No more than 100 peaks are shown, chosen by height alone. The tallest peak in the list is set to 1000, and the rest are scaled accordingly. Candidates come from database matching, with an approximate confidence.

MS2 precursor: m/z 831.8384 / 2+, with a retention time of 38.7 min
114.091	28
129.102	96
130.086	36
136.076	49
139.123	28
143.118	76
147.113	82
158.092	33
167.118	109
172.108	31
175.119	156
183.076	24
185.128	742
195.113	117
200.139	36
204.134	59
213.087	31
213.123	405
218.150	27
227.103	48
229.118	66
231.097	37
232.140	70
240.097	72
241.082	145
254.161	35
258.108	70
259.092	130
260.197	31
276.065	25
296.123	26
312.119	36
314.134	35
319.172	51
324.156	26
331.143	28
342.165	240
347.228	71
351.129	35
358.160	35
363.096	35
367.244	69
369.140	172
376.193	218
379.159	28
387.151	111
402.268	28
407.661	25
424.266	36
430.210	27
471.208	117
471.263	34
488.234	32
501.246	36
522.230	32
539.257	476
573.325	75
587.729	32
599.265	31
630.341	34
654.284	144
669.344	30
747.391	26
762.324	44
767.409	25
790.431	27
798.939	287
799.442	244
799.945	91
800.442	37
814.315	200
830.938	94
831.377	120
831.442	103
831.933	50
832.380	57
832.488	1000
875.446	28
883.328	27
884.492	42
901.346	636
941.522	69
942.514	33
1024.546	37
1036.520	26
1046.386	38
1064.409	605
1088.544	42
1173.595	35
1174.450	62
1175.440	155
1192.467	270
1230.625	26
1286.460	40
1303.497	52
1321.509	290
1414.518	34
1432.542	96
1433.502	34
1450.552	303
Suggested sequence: [Acetyl]-AVEEQYSC[Carbamidomethyl]DYGSGR
Reliability: 0.99
Theoretical neutral mass: 1661.6628 Da | Precursor error: -0.3 ppm | Share of listed intensity explained: 62% | Backbone bonds with an ion: 12 of 13 | Protein's organism: Homo sapiens | Neutral mass: 1661.662 Da
Fragment assignments: 175.119 -> y(1) | 232.140 -> y(2) | 319.172 -> y(3) | 376.193 -> y(4) | 539.257 -> y(5) | 654.284 -> y(6) | 814.315 -> y(7) | 407.661 -> y(7)++ | 901.346 -> y(8) | 1064.409 -> y(9) | 1192.467 -> y(10) | 1321.509 -> y(11) | 1450.552 -> y(12) | 213.123 -> b(2) | 342.165 -> b(3) | 471.208 -> b(4) | 599.265 -> b(5) | 762.324 -> b(6) | 158.092 -> y(1)-NH3 | 522.230 -> y(5)-NH3 | 883.328 -> y(8)-H2O | 1174.450 -> y(10)-H2O | 1175.440 -> y(10)-NH3 | 587.729 -> y(10)-H2O++ | 1303.497 -> y(11)-H2O | 1432.542 -> y(12)-H2O | 195.113 -> b(2)-H2O | 324.156 -> b(3)-H2O | 1414.518 -> b(12)-NH3 | 185.128 -> a(2) | 229.118 -> VE internal | 231.097 -> EE-CO internal | 240.097 -> EQ-H2O internal | 241.082 -> EE-H2O internal | 258.108 -> EQ internal | 259.092 -> EE internal | 276.065 -> C[Carbamidomethyl]D internal | 358.160 -> VEE internal | 363.096 -> SC[Carbamidomethyl]D internal | 369.140 -> EEQ-H2O internal | 379.159 -> QYS internal | 387.151 -> EEQ internal | 136.076 -> immonium Y

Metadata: Biological source: Homo sapiens. Sample conditions: clinical group: histologically normal; time: adult; material: heart; extract: SDS-PAGE gel protein fractionation; method: gel fractionation, LTQ Orbitrap Elite; fraction: 16. The data were collected using HCD fragmentation.